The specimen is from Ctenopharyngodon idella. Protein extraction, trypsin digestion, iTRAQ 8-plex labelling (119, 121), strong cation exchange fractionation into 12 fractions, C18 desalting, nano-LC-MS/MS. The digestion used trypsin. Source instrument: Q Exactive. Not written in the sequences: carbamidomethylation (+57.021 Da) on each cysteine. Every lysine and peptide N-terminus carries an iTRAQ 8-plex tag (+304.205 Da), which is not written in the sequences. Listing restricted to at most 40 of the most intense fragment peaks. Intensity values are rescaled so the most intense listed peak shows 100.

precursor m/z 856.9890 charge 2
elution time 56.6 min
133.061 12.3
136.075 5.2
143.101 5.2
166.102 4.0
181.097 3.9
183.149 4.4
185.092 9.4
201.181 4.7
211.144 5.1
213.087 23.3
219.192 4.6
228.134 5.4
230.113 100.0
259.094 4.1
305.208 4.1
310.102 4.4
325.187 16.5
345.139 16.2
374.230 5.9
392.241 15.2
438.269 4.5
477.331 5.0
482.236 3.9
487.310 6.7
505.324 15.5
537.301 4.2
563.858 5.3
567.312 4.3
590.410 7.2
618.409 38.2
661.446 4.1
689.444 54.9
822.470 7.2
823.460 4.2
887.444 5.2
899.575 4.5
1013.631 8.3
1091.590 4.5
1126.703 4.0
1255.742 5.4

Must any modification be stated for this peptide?
No.

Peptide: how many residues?
13 amino acid residues.

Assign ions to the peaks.
y1 +N 133.061, y2 +P 230.113, y3 +D 345.139, b1 +S 392.241, b2 +L 505.324, b3 +L 618.409, b4 +A 689.444, b6 +PL 899.575, b7 +N 1013.631, b8 +L 1126.703, b9 +E 1255.742, y2-NH3 213.087, b2-H2O 487.310, a2 477.331, a3 590.410, a4 661.446, internal PL-CO 183.149, internal PL 211.144, internal LN 228.134, internal PLN 325.187, internal PLNL 438.269, internal PLNLE 567.312, tag ion 305.208

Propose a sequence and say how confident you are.
SLLAPLNLEIDPN - 0.99

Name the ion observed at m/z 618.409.
At m/z 618.409 the ion is b3, which denotes the first 3 residues (SLL), charge 1+.

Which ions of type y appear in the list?
y1, y2 and y3.

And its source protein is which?
Keratin-like protein (C1KH73), residues 38 to 50.

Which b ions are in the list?
b1, b2, b3, b4, b6, b7, b8 and b9.